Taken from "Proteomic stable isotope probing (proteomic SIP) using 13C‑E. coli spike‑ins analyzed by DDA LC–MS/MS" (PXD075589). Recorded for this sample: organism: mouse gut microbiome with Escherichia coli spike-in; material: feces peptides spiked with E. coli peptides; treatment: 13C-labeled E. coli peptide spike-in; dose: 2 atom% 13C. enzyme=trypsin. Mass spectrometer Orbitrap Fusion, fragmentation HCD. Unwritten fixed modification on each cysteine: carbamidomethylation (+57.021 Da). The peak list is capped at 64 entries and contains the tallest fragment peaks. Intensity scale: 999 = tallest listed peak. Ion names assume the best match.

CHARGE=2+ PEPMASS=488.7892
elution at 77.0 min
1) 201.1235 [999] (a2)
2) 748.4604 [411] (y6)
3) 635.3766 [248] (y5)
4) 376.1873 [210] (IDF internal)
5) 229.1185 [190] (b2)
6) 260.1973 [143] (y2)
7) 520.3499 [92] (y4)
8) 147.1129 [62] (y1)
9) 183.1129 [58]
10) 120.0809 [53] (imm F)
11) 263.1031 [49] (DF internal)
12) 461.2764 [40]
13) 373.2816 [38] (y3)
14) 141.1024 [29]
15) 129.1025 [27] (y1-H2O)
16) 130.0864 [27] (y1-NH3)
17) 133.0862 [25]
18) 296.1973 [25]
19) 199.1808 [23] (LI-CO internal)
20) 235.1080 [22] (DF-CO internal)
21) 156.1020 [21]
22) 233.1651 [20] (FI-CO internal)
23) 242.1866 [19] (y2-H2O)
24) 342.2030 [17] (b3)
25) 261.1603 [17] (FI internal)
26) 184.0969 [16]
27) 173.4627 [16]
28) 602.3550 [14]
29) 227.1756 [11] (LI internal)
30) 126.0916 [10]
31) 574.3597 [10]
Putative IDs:
#1 DLIDFILK | confident, 99%
Precursor error: -0.2 ppm